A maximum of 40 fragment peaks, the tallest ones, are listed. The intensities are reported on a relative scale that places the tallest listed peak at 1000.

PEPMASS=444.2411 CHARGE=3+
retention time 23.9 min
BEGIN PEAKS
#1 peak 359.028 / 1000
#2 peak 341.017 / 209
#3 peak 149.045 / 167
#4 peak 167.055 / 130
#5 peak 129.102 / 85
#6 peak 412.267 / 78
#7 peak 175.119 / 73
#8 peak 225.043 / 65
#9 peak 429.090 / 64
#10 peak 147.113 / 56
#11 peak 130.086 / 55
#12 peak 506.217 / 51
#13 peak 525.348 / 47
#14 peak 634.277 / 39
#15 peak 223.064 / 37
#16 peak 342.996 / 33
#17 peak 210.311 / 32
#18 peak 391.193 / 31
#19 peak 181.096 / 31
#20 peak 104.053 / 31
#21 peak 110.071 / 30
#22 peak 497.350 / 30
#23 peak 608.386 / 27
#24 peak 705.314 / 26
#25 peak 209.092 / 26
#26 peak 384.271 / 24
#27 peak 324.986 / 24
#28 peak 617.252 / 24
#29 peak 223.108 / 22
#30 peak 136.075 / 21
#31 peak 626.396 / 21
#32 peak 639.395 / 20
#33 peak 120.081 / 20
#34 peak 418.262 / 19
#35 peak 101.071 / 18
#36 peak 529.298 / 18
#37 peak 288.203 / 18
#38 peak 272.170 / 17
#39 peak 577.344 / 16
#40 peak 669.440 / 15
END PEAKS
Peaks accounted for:
m/z 175.119: y1
m/z 391.193: y3
m/z 506.217: y4
m/z 634.277: y5
m/z 705.314: y6
m/z 412.267: b4
m/z 525.348: b5
m/z 626.396: b6
m/z 617.252: y5-NH3
m/z 608.386: b6-H2O
m/z 384.271: a4
m/z 101.071: imm(Q)
Candidate sequences:
#1 RLAAITAQDSER, high
Mods: none; Molecular formula: C54H95N19O20; Theoretical neutral mass: 1329.7001 Da; Precursor error: +1.0 ppm; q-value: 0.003; Termini: one end was not made by the enzyme; Order not shown by the fragments: R1-A4, S10-E11

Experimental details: Protease used: trypsin. The peptides were measured on Q Exactive HF.